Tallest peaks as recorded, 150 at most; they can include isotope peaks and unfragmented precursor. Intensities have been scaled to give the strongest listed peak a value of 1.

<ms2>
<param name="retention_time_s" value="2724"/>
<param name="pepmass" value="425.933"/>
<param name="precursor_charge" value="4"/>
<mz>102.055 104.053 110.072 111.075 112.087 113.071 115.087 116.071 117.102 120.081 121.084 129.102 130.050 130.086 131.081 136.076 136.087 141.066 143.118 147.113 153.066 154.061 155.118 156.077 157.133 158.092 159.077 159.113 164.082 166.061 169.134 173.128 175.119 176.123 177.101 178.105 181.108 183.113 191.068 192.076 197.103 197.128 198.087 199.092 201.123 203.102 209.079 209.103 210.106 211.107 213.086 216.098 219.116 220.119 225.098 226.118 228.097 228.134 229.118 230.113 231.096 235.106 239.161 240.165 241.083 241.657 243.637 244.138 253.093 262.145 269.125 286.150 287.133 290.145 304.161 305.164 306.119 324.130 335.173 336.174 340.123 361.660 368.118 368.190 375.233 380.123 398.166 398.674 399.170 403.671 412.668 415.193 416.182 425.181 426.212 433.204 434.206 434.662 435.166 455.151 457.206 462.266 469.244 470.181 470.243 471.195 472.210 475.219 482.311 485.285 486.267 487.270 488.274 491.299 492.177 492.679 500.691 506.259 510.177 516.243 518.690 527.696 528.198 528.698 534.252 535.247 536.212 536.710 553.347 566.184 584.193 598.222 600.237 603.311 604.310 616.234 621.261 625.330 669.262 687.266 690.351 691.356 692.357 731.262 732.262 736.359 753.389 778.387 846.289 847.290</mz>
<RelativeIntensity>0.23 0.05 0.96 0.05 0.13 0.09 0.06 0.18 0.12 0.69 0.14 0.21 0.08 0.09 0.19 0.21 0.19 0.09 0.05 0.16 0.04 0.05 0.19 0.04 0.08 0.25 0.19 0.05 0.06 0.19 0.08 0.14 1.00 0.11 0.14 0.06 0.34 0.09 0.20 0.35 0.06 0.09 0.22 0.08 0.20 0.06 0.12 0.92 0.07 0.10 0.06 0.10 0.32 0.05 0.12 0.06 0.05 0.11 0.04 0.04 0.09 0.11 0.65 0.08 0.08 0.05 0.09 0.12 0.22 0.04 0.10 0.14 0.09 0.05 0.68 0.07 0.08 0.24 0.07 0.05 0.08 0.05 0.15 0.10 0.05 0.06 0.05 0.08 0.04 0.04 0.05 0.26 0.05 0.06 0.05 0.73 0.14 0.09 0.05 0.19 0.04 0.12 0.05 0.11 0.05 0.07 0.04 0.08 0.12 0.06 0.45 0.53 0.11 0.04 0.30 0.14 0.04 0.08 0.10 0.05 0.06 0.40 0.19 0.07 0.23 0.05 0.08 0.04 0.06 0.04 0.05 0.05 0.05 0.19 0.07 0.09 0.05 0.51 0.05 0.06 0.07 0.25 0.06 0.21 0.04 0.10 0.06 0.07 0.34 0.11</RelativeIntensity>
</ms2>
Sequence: AHDFESHDDITEER
Match confidence: 99%
PTMs: none
Molecular formula: C70H101N21O29
Calculated monoisotopic mass: 1699.7074 Da
Matched intensity: 41%
Bond coverage: 12 of 13
Observed mass: 1699.703 Da
Order not fixed by the main ion series: A1-H2
Labelled peaks:
- y1 +R, 175.119
- y2 +E, 304.161
- y3 +E, 433.204
- y4 +T, 534.252
- b2 +AH, 209.103
- b3 +D, 324.130
- b4 +F, 471.195
- b5 +E, 600.237
- b6 +S, 687.266
- b7^2 +H, 412.668
- b8^2 +D, 470.181
- b9^2 +D, 527.696
- y1-NH3, 158.092
- y2-H2O, 286.150
- y2-NH3, 287.133
- y3-H2O, 415.193
- y4-H2O, 516.243
- b3-H2O, 306.119
- b6-H2O, 669.262
- b9-H2O^2, 518.690
- a2, 181.108
- internal-SHD, 340.123
- internal-HDD, 368.118
- internal-SHDD, 455.151
- Imm-E, 102.055
- Imm-H, 110.072
- Imm-R-NH3, 112.087
- Imm-F, 120.081
- Imm-H iso1, 111.075
- Imm-F iso1, 121.084
- y1 iso1, 176.123
- b2 iso1, 210.106
- y2 iso1, 305.164
- y3 iso1, 434.206
- b9^2 iso1, 528.198
- b9^2 iso2, 528.698

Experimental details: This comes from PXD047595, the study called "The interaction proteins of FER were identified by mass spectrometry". The sample derives from Arabidopsis thaliana. Sample conditions: genotype: FER-GFP transgenic; treatment: FER-GFP pull-down. Cleavage enzyme: trypsin. Spectra were acquired by HCD fragmentation; the instrument was Q Exactive Plus.